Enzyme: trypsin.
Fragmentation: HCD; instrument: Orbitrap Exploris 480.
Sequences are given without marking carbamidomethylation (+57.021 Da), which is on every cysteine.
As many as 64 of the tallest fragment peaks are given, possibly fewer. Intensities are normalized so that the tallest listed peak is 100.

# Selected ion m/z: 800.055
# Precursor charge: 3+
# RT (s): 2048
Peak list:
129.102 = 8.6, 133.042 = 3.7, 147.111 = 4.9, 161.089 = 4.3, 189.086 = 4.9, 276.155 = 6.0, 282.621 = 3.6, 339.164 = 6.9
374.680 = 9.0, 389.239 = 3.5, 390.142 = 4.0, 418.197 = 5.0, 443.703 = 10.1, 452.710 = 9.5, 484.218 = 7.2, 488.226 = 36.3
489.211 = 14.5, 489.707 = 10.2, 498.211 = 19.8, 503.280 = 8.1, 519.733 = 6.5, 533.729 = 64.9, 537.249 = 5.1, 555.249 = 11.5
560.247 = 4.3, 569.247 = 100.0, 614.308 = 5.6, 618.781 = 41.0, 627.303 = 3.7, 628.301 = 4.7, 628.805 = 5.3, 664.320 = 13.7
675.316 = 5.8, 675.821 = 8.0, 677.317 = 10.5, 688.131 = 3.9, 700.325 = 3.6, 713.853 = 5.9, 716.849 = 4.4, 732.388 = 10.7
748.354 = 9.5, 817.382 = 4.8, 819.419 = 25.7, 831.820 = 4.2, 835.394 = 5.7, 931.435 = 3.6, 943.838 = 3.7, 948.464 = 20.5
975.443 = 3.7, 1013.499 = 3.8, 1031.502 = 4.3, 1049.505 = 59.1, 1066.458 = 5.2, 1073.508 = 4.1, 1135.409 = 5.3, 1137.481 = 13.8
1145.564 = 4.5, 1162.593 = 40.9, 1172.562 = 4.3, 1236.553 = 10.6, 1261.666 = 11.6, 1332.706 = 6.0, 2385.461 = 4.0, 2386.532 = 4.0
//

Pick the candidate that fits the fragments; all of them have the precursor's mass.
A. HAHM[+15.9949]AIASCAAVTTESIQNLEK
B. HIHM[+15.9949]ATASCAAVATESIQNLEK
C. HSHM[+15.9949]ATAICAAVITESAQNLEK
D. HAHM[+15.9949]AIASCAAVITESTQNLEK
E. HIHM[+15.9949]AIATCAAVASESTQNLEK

Final answer: D, HAHM[+15.9949]AIASCAAVITESTQNLEK.

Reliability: 99%
Assignments: 129.102 is y1-18 | 133.042 is immonium C(cam) | 147.111 is y1 | 189.086 is internal ST | 276.155 is y2 | 282.621 is b5^2 | 339.164 is b6^2 | 374.680 is b7^2 | 389.239 is y3 | 390.142 is internal ASCA | 418.197 is b8^2 | 489.211 is b9-18^2 | 498.211 is b9^2 | 503.280 is y4 | 533.729 is b10^2 | 560.247 is b11-18^2 | 569.247 is b11^2 | 614.308 is y5-17 | 618.781 is b12^2 | 675.316 is b13^2 | 675.821 is b13^2 13C | 677.317 is b6 | 716.849 is b14-18^2 | 732.388 is y6 | 748.354 is b7 | 817.382 is b8-18 | 819.419 is y7 | 835.394 is b8 | 931.435 is y8-17 | 948.464 is y8 | 1031.502 is y9-18 | 1049.505 is y9 | 1066.458 is b10 | 1137.481 is b11 | 1145.564 is y10-17 | 1162.593 is y10 | 1172.562 is b12-64 | 1236.553 is b12 | 1261.666 is y11 | 1332.706 is y12